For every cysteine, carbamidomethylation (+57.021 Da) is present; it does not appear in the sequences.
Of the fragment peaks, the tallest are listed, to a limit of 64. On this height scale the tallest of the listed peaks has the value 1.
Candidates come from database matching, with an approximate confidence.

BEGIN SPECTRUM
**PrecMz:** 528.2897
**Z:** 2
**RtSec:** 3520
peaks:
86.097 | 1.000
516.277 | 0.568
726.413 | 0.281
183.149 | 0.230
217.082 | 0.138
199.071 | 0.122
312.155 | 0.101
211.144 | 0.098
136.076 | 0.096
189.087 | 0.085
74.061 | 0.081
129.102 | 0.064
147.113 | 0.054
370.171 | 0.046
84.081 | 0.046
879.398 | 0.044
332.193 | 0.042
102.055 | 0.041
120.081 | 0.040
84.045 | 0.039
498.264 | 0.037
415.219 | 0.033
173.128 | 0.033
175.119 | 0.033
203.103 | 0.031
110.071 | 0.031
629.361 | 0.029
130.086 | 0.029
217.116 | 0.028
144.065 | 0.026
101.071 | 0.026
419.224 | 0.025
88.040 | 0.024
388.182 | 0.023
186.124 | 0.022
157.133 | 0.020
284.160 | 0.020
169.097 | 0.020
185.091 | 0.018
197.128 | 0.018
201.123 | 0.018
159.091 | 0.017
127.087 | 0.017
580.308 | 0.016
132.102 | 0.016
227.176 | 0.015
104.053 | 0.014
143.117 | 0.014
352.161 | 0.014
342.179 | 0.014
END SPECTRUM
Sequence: DTIPIPSGGAK
Match confidence: near certain, 99%
Competing matches: none
Backbone bonds with an ion: 7 of 10
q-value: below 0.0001
From protein: phosphoenolpyruvate carboxykinase (GTP) (pck2, Q6P3H6)
Residues: 109-119
Protein's organism: Danio rerio
Neutral mass: 1054.565 Da
Residues whose order the peaks leave open: D1-T2, G8-A10
Ion assignments: {"86.097": "imm(L/I)", "516.277": "y6", "726.413": "y8", "183.149": "IP-CO internal", "217.082": "b2", "199.071": "b2-H2O", "312.155": "b3-H2O", "211.144": "IP internal", "189.087": "a2", "74.061": "imm(T)", "129.102": "y1-H2O", "147.113": "y1", "370.171": "PSGGA internal", "84.081": "imm(K-NH3)", "332.193": "y4", "498.264": "y6-H2O", "629.361": "y7", "130.086": "y1-NH3", "419.224": "y5", "88.040": "a1", "185.091": "PS internal", "201.123": "y2-NH3"}

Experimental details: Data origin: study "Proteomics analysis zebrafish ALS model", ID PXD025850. Organism(s): Danio rerio. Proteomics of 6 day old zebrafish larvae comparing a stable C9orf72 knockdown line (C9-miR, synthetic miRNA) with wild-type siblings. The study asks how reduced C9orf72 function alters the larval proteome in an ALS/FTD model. Enzyme used for proteolysis: trypsin. Instrument: Q Exactive.